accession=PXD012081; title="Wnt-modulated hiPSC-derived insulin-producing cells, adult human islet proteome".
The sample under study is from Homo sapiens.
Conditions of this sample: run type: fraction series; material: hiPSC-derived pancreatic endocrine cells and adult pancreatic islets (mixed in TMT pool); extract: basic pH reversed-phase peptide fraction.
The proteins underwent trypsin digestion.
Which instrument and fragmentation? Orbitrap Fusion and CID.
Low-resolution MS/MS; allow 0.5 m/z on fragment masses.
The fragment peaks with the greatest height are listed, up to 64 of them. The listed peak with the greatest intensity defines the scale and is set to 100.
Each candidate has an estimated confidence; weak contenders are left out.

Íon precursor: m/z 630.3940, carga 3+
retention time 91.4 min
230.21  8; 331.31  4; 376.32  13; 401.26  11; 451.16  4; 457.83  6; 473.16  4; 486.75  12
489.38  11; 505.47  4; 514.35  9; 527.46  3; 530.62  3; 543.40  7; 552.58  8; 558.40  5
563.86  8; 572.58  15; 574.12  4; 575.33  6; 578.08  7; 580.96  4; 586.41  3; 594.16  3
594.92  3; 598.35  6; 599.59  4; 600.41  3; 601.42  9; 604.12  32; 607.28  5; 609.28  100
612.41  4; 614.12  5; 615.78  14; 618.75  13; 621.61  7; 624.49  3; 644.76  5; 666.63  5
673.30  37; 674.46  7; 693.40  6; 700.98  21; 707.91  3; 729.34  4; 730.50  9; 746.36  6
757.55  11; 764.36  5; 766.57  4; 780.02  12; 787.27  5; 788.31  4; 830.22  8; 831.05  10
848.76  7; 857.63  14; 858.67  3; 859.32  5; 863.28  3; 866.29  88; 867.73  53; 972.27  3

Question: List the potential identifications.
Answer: (tmt)-TVQDLK(tmt)QEIK(tmt) - high

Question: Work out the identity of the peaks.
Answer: 376.32 is y1 | 489.38 is y2 | 746.36 is y4 | 552.58 is y5++ | 609.28 is y6++ | 666.63 is y7++ | 730.50 is y8++ | 780.02 is y9++ | 331.31 is b1 | 558.40 is b3 | 673.30 is b4 | 572.58 is b6++ | 700.98 is b8++ | 757.55 is b9++ | 601.42 is y3-NH3 | 674.46 is b4 13C